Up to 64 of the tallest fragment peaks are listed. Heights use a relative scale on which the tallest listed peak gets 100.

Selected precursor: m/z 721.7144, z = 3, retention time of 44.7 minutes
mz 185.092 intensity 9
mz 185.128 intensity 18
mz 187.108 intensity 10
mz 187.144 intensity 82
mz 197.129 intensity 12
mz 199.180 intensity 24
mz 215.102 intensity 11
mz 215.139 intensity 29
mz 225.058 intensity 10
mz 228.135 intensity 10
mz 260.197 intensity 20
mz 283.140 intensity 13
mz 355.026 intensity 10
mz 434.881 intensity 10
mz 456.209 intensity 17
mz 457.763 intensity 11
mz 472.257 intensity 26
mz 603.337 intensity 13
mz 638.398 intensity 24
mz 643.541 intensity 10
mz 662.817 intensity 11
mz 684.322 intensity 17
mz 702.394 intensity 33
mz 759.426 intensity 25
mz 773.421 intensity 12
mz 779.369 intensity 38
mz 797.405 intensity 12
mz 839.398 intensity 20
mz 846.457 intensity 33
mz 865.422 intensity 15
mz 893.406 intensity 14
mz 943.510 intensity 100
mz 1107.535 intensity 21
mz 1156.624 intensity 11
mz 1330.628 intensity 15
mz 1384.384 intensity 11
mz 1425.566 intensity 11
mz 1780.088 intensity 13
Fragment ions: 260.197 = y2, 603.337 = y5, 702.394 = y6, 759.426 = y7, 846.457 = y8, 943.510 = y9, 472.257 = y9^2, 215.139 = b2, 865.422 = b7, 1107.535 = b9, 197.129 = b2-H2O, 1156.624 = b10-CH4SO, 187.144 = a2, 185.092 = internal PS, 187.108 = internal VD-CO, 215.102 = internal VD, 456.209 = internal PSGVD
Match: TIDM[+15.9949]LM[+15.9949]KLELPSGVDVEIK
Confidence in the match: 99%
Other possibilities: nothing close
PTMs: oxidation on M4 and oxidation on M6; Formula: C94H163N21O32S2; Calculated monoisotopic mass: 2162.1214 Da; Precursor error: -0.0 ppm; Matched intensity: 60%; Bond coverage: 9 of 18; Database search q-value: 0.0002; Protein: Small ribosomal subunit protein uS10 (rpsJ, Q8KAH1); Protein positions: 84-102; Residues the ladder does not order: T1-I2, D3-K7, L8-E9, D15-E17, I18-K19

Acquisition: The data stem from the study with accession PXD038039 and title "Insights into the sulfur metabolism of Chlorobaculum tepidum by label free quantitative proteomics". Source species: Chlorobaculum tepidum TLS. Sample conditions: material: extracellular sulfur globules; time: 40 hours post incubation. Digestion was done with trypsin. Fragmented by HCD.